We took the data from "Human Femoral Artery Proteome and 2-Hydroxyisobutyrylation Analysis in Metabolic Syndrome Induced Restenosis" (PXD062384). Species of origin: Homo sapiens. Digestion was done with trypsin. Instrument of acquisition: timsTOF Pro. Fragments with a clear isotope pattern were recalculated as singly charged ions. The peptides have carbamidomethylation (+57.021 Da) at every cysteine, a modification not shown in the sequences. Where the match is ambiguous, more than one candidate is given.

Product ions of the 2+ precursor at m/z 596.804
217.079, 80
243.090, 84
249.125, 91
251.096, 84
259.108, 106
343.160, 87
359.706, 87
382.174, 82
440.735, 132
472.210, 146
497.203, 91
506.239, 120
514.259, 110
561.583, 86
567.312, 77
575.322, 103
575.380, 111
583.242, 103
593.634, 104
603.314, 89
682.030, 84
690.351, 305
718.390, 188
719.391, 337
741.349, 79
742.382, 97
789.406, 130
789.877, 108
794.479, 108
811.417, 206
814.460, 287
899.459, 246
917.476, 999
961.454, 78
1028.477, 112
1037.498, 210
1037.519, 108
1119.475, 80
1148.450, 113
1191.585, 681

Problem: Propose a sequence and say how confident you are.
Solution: FQQVDEWLK
Match confidence: near certain, 99%

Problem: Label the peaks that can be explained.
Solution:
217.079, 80 ?
243.090, 84 ?
249.125, 91 ?
251.096, 84 ?
259.108, 106 b2-NH3
343.160, 87 QVD internal
359.706, 87 ?
382.174, 82 ?
440.735, 132 ?
472.210, 146 ?
497.203, 91 ?
506.239, 120 ?
514.259, 110 y8-H2O²⁺
561.583, 86 ?
567.312, 77 ?
575.322, 103 y4
575.380, 111 ?
583.242, 103 ?
593.634, 104 ?
603.314, 89 ?
682.030, 84 ?
690.351, 305 y5
718.390, 188 ?
719.391, 337 ?
741.349, 79 ?
742.382, 97 ?
789.406, 130 y6
789.877, 108 ?
794.479, 108 ?
811.417, 206 ?
814.460, 287 ?
899.459, 246 y7-H2O
917.476, 999 y7
961.454, 78 ?
1028.477, 112 b8-H2O
1037.498, 210 ?
1037.519, 108 ?
1119.475, 80 ?
1148.450, 113 ?
1191.585, 681 ?

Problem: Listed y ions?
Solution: y4, y5, y6 and y7.

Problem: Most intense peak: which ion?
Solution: m/z 917.476 is labelled y7, which refers to the last 7 residues (QVDEWLK), charge 1+.

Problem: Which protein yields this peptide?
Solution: Nesprin-1 (SYNE1, Q8NF91), residues 3607 to 3615.

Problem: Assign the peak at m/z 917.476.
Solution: The peak at m/z 917.476 belongs to y7, i.e. the last 7 residues (QVDEWLK), charge 1+.